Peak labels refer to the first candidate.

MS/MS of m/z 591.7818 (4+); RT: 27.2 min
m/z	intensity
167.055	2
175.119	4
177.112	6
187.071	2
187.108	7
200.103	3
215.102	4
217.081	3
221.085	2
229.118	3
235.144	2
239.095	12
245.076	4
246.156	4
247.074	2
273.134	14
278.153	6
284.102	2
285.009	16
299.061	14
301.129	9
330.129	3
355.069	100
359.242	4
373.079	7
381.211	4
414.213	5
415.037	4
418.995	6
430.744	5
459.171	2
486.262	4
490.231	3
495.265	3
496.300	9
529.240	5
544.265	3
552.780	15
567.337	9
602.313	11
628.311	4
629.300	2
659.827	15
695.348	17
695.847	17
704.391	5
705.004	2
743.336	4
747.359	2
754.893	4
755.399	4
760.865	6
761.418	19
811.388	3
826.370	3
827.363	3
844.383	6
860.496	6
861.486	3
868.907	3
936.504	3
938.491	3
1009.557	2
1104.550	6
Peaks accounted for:
- 175.119: y1+
- 187.071: AD internal
- 187.108: DV-CO internal
- 215.102: DV internal
- 217.081: DT internal
- 229.118: LD internal
- 245.076: DE internal
- 246.156: y2+
- 273.134: a2+
- 284.102: b2-NH3+
- 301.129: b2+
- 330.129: DVD internal
- 359.242: y3+
- 381.211: y7++
- 414.213: b3+
- 430.744: y8++
- 459.171: DVDE internal
- 486.262: y9-H2O++
- 495.265: y9++
- 496.300: y4+
- 529.240: b4+
- 544.265: y10-NH3++
- 552.780: y10++
- 567.337: y5+
- 602.313: y11++
- 628.311: b5+
- 659.827: y12++
- 695.348: y13++
- 695.847: y13++ M+1
- 704.391: y6+
- 743.336: b6+
- 760.865: y14++
- 761.418: y7+
- 811.388: y15++
- 826.370: b7-H2O+
- 827.363: b7-NH3+
- 844.383: b7+
- 860.496: y8+
- 868.907: y16++
- 1104.550: y10+
ID: NWLDVDTMADVDEVGHAHLAR [0.99]
Mods: none
Elemental formula: C101H154N30O34S
Calculated mass: 2363.0964 Da
Error: +0.7 ppm
Organism: Caulobacter vibrioides
Order not fixed by the main ion series: N1-W2

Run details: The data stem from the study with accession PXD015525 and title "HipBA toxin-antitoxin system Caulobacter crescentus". Organism(s): Caulobacter vibrioides NA1000. Sample details: strain: NA1000; material: cells; genotype: wild type; time: exponential phase; medium: PYE; extract: SCX fraction, IMAC phosphopeptide enrichment. The proteins had been digested by trypsin. Spectra were recorded on Q Exactive using HCD fragmentation.